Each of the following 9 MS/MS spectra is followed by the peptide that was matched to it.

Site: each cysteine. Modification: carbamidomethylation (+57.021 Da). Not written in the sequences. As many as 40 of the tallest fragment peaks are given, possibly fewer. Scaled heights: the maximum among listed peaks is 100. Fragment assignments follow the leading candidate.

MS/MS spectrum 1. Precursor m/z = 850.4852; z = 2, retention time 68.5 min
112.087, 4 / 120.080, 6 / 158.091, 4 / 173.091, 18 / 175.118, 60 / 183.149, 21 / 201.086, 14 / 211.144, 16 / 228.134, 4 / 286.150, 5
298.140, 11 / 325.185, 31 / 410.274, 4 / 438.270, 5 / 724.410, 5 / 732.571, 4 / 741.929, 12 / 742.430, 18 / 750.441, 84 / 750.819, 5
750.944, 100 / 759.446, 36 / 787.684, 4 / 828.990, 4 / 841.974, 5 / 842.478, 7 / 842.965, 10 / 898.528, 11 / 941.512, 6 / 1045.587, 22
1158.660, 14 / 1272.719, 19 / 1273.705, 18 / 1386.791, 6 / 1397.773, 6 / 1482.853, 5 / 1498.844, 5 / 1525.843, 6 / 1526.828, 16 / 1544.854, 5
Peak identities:
ion	m/z
y1	175.118
y6	759.446
y12^2+	750.441
b2	201.086
b3	298.140
b8	941.512
b12	1397.773
b13	1525.843
y1-NH3	158.091
y2-NH3	286.150
y6-NH3	742.430
y7-NH3	898.528
y8-NH3	1045.587
y9-NH3	1158.660
y10-NH3	1272.719
y12-NH3	1482.853
y12-NH3^2+	741.929
a2	173.091
prec-NH3^2+	841.974
internal PL-CO	183.149
internal PL	211.144
internal LN	228.134
internal PLN	325.185
internal PLNL	438.270
immonium R-NH3	112.087
immonium F	120.080
y12^2+ isotope	750.944
prec-NH3^2+ isotope	842.478
Best hit: AEPLNLFRPFVLQR, fairly confident
Molecular formula: C80H126N22O19
Precursor error: -0.7 ppm
Taxon: Homo sapiens
Observed mass: 1698.956 Da

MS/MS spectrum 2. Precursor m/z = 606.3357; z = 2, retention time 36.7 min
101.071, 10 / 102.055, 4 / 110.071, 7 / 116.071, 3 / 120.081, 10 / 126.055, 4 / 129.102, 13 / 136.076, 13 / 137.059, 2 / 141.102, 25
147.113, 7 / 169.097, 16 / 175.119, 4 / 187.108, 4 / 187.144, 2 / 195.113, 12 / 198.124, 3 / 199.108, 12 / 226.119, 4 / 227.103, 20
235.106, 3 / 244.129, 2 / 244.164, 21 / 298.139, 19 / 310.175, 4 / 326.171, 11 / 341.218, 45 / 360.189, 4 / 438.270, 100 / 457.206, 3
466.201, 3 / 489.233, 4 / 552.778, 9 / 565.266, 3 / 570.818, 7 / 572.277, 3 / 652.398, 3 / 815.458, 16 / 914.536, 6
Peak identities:
ion	m/z
y1	147.113
y2	244.164
y3	341.218
y4	438.270
y1-H2O	129.102
internal PP	195.113
immonium F	120.081
Best hit: KAFIGCPPPPK, fairly confident
Molecular formula: C57H90N14O13S
Precursor error: +3.0 ppm
Taxon: Homo sapiens
Observed mass: 1210.657 Da

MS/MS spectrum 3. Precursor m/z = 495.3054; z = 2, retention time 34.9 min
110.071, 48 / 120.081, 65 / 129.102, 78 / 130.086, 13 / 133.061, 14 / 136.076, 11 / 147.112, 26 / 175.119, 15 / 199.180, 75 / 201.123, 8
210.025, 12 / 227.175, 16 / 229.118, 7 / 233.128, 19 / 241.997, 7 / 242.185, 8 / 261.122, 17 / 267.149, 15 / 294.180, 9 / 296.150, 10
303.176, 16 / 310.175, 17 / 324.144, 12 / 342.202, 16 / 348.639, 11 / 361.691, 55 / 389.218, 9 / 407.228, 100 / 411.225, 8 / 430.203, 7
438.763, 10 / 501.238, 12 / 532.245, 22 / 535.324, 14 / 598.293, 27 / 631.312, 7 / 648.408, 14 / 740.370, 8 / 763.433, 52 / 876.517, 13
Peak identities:
ion	m/z
y1	147.112
y2	310.175
y3	407.228
y4	535.324
y5	648.408
y6	763.433
y7	876.517
y7^2+	438.763
b2	227.175
b3	342.202
y1-H2O	129.102
y1-NH3	130.086
y3-H2O	389.218
a2	199.180
internal LD-CO	201.123
internal LD	229.118
internal PY-CO	233.128
internal LK	242.185
internal PY	261.122
immonium Y	136.076
Best hit: LLDLKPYK, confident
Molecular formula: C48H80N10O12
Precursor error: +0.5 ppm
Taxon: Homo sapiens
Observed mass: 988.596 Da

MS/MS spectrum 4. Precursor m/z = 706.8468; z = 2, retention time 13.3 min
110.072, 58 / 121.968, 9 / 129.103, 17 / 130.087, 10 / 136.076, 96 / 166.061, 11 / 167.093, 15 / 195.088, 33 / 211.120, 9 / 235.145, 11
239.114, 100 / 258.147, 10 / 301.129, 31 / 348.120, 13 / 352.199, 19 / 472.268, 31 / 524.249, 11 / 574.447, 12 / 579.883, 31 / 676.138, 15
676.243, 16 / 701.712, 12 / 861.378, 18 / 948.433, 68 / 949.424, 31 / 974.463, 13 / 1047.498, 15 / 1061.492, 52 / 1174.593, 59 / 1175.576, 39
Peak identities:
ion	m/z
y7	974.463
y8	1061.492
b2	239.114
b3	352.199
y1-H2O	129.103
y1-NH3	130.087
a2	211.120
immonium H	110.072
immonium Y	136.076
Best hit: THISYQEYPFK, fairly confident
Molecular formula: C67H93N15O19
Precursor error: +1.3 ppm
Taxon: Homo sapiens
Observed mass: 1411.679 Da

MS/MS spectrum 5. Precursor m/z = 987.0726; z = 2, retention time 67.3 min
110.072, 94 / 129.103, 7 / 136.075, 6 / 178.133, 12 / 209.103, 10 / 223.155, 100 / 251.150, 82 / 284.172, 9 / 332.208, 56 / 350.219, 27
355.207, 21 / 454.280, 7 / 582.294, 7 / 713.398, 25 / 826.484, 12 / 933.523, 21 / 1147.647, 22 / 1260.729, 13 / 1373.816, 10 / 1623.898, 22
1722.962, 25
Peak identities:
ion	m/z
y2	284.172
y3	355.207
y4	454.280
y9	933.523
y11	1147.647
y12	1260.729
y13	1373.816
y15	1623.898
y16	1722.962
b2	251.150
b3	350.219
b6	713.398
b7	826.484
y1-H2O	129.103
b3-H2O	332.208
b5-H2O	582.294
a2	223.155
internal AH	209.103
immonium H	110.072
immonium Y	136.075
Best hit: HIVSYLLTLSHLAAVAHK, confident
Molecular formula: C92H149N25O23
Precursor error: +2.4 ppm
Taxon: Homo sapiens
Observed mass: 1972.131 Da

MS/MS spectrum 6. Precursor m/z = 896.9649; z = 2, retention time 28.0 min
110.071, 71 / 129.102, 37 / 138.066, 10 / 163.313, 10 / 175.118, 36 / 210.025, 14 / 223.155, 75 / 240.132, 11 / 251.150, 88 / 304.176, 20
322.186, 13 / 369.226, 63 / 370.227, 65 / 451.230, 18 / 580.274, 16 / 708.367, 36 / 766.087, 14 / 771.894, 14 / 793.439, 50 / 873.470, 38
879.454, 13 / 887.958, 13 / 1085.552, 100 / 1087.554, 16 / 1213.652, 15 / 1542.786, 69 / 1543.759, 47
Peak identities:
ion	m/z
y1	175.118
y8	873.470
y10	1085.552
y11	1213.652
y14	1542.786
y14^2+	771.894
b2	251.150
b3	322.186
b4	451.230
b5	580.274
b6	708.367
b3-H2O	304.176
a2	223.155
prec-H2O^2+	887.958
immonium H	110.071
Best hit: HLAEEKPDGLINEATR, fairly confident
Molecular formula: C76H125N23O27
Precursor error: +2.1 ppm
Taxon: Homo sapiens
Observed mass: 1791.915 Da

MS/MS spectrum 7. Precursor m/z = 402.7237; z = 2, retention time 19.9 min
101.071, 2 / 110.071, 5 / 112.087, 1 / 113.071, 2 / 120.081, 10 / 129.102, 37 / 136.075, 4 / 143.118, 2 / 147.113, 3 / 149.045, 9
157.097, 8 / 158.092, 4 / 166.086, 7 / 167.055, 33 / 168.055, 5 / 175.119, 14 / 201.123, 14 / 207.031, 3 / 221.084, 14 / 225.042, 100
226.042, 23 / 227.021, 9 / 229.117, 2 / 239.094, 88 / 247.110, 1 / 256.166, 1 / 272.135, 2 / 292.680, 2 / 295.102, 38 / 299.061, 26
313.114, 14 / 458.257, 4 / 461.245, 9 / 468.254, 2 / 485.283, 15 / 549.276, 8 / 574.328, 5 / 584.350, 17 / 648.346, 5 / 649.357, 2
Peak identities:
ion	m/z
y1	175.119
y4	549.276
y5	648.346
b2	157.097
b3	256.166
y1-NH3	158.092
y2-NH3	272.135
y4-CH4SO	485.283
y5-CH4SO	584.350
a2	129.102
immonium R-NH3	112.087
Best hit: GVVM[+15.9949]LNR, fairly confident
Molecular formula: C33H61N11O10S
Precursor error: +0.6 ppm
Taxon: Homo sapiens
Observed mass: 803.433 Da

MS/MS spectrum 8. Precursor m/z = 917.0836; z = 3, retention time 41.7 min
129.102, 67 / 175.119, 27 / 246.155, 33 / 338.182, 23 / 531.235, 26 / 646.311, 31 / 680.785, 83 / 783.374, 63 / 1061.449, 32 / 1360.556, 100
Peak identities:
ion	m/z
y1	175.119
y2	246.155
y6	646.311
y7	783.374
y9	1061.449
y9^2+	531.235
y12	1360.556
y12^2+	680.785
Best hit: MDKEETKDWILPSDYDHAEAEAR, fairly confident
Molecular formula: C118H177N31O43S
Precursor error: -1.7 ppm
Taxon: Homo sapiens
Observed mass: 2748.229 Da

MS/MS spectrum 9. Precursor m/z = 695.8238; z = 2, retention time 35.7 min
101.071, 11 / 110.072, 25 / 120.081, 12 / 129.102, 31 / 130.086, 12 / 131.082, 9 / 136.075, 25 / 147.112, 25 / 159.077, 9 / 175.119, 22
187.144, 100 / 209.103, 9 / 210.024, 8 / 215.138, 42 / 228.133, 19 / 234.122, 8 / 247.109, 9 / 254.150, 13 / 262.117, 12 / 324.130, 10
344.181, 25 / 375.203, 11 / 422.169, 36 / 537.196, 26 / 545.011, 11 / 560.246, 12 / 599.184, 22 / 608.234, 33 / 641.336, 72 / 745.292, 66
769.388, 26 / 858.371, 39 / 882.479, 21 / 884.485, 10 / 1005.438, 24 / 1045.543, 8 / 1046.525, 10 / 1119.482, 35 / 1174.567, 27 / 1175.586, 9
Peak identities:
ion	m/z
y1	147.112
y3	422.169
y4	537.196
y5	608.234
y6	745.292
y7	858.371
y8	1005.438
y9	1119.482
y9^2+	560.246
b2	159.077
y1-H2O	129.102
y1-NH3	130.086
b3-H2O	254.150
a2	131.082
internal TI-CO	187.144
internal HA	209.103
internal TI	215.138
internal IN	228.133
internal NF-CO	234.122
internal NF	262.117
internal HAD	324.130
internal INF	375.203
immonium H	110.072
immonium F	120.081
Best hit: GTINFLHADCDK, confident
Molecular formula: C59H91N17O20S
Precursor error: -1.2 ppm
Taxon: Homo sapiens
Observed mass: 1389.633 Da

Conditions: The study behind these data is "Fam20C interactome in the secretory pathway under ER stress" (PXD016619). Sampled organism(s): Homo sapiens. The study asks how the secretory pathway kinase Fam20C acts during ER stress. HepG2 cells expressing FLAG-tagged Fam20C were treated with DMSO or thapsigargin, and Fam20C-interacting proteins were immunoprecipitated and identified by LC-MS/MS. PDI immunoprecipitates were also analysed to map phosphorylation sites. Sample conditions: strain: HepG2; material: cells; genotype: FLAG-tagged Fam20C overexpression; extract: anti-FLAG immunoprecipitation, in-gel digest. The protein sample was treated with trypsin for digestion. The mass spectrometer used was Q Exactive, with HCD as the fragmentation method.